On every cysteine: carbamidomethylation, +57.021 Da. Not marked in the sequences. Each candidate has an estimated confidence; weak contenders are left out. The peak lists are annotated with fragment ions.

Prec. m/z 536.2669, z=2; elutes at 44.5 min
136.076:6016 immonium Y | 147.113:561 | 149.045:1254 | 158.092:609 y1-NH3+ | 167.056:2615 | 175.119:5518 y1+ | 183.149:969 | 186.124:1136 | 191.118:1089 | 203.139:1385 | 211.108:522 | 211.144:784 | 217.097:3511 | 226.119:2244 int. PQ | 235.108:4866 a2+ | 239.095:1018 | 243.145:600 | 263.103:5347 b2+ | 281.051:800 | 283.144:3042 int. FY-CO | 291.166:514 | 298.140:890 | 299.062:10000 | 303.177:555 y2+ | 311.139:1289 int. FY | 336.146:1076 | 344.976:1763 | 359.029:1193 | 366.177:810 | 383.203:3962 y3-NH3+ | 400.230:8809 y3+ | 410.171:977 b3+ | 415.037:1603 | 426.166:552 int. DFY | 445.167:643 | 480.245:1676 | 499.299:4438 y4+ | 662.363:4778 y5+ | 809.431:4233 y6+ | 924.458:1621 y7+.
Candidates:
* FDFYVPQR (almost certain, 99%)
PTMs: none
Calculated mass: 1070.5185 Da
Precursor mass error: +0.7 ppm
Intensity explained: 62%
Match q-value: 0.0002

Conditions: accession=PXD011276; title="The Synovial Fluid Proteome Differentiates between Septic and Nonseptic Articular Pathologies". Taxonomy: Equus caballus. Sample conditions: material: synovial fluid; health: osteochondrosis; extract: ProteoMiner low-abundance protein enrichment, on-bead tryptic digest. Enzymatic digestion was performed using trypsin. Spectrometer: Q Exactive.